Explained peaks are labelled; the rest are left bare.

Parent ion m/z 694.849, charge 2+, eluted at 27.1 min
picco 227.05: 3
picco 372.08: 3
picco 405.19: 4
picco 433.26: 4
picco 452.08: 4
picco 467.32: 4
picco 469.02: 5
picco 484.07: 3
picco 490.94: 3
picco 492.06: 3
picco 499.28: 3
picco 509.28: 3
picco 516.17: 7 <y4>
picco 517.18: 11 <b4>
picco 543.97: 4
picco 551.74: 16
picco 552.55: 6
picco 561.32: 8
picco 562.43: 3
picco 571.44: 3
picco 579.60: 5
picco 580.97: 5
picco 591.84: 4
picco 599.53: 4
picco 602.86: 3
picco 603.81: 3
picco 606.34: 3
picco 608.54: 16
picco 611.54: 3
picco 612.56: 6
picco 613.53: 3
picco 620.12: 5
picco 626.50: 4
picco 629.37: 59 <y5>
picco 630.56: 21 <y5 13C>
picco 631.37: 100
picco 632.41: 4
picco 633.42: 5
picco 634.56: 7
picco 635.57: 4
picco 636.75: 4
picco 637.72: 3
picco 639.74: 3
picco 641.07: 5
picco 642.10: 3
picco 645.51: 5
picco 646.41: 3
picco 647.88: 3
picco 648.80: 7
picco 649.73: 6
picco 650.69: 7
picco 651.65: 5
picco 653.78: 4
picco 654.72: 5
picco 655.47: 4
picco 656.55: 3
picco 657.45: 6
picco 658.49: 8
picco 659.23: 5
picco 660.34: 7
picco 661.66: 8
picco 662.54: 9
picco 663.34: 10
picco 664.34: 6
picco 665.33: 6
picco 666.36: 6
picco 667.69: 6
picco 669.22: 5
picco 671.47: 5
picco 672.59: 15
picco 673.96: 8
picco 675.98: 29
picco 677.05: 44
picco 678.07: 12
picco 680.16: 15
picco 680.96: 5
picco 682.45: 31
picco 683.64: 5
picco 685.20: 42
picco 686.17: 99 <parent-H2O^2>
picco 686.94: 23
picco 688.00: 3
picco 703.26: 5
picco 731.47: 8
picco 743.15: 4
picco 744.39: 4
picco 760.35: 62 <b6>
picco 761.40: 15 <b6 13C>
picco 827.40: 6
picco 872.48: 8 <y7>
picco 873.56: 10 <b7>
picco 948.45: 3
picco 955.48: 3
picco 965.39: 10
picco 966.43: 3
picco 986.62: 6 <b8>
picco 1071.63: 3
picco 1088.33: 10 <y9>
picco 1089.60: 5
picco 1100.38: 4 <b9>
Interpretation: [Carbamidomethyl]-SRSEQDLLNNR (weak)
Neutral mass: 1387.683 Da

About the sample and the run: Biological source: Homo sapiens. Experimental condition: strain: HEK293; material: cells; genotype: overexpression of FLAG-ANKRD55 isoform 001; extract: nuclear extract, FLAG immunoprecipitate; method: nanoLC-MS/MS, LTQ Orbitrap XL, DDA CID. Protease used: trypsin. These are CID spectra. Low-resolution MS/MS; allow 0.5 m/z on fragment masses.